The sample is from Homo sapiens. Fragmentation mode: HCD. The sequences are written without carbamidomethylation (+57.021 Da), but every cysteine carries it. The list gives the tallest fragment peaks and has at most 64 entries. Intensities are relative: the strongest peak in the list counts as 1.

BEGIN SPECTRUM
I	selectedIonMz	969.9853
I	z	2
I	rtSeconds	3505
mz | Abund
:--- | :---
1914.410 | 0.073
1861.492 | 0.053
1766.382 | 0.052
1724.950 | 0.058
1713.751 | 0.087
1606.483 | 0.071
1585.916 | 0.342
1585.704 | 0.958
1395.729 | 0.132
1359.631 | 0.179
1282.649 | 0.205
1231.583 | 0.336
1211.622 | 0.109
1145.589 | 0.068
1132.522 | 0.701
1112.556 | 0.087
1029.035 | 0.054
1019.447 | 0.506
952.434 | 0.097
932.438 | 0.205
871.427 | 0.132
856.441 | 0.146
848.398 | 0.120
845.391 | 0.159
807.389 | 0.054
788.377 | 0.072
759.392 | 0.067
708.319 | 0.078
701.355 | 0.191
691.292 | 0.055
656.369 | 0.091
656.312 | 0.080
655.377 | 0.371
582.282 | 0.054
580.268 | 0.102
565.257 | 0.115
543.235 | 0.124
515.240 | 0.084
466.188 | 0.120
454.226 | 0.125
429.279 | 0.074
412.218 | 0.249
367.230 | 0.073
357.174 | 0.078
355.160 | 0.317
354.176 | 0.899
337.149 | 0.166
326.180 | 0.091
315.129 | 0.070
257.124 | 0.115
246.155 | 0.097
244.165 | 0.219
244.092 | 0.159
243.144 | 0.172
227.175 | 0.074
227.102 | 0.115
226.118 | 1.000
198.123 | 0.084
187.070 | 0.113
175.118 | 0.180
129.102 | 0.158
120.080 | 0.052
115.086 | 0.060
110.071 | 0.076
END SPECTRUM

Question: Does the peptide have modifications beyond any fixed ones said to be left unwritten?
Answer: No, there is none to report.

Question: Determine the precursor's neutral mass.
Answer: It comes to 1937.956 Da, via (m/z − 1.00728) × 2.

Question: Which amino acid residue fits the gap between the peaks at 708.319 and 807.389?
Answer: Spacing 99.070 -> valine (V), residue mass 99.068.

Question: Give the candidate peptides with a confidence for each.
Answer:
#1 PQQPEQVLSSGSPAASEAR [99%]

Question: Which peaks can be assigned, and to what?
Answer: 175.118 (y1), 198.123 (a2), 226.118 (b2), 246.155 (y2), 326.180 (a3), 337.149 (b3-17), 354.176 (b3), 355.160 (int. QPE), 357.174 (int. EQV), 454.226 (int. PEQV), 580.268 (b5), 691.292 (b6-17), 701.355 (y7), 708.319 (b6), 788.377 (y8), 807.389 (b7), 932.438 (y10)

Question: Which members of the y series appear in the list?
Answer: y1, y2, y7, y8 and y10.

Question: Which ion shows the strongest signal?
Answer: The peak at m/z 226.118 comes from b2, that is, the first 2 residues (PQ), charge 1+.